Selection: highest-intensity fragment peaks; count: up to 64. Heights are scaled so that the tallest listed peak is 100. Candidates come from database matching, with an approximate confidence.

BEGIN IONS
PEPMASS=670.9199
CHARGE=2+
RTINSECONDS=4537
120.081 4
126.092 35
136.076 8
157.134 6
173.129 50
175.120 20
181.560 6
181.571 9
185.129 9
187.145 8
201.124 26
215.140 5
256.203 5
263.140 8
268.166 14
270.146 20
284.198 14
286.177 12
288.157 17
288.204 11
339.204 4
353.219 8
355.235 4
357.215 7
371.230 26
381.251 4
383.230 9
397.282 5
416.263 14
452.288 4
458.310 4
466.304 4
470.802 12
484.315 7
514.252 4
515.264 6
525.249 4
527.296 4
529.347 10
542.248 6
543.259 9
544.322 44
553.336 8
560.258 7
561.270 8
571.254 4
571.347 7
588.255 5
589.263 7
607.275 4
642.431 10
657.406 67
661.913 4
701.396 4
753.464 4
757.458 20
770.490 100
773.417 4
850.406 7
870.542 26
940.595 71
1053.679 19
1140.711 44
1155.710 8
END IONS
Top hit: SLSLK(+42.01)LIQQLR (prob. 0.99)
Theoretical neutral mass: 1339.8187 Da; Observed mass: 1339.825 Da; Residues whose order the peaks leave open: S1-L2
Assignments: 126.092 (Imm-K(ac)-NH3), 173.129 (a2), 175.120 (y1), 201.124 (b2), 256.203 (int(LK(+42.01)-CO)), 270.146 (b3-H2O), 284.198 (int(LK(+42.01))), 286.177 (b5++), 288.157 (b3), 288.204 (y2), 353.219 (int(SLK(+42.01)-H2O)), 355.235 (int(LIQ)), 371.230 (int(SLK(+42.01))), 383.230 (b4-H2O), 397.282 (int(LK(+42.01)L)), 416.263 (y3), 470.802 (y7++), 484.315 (int(LSLK(+42.01))), 527.296 (y4-NH3), 544.322 (y4), 553.336 (b5-H2O), 571.347 (b5), 657.406 (y5), 661.913 (prec-H2O++), 753.464 (y6-NH3), 770.490 (y6), 940.595 (y7), 1053.679 (y8), 1140.711 (y9)

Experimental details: Species sampled: Saccharomyces cerevisiae. Digestion protease: trypsin. Acquired on Orbitrap Eclipse with HCD.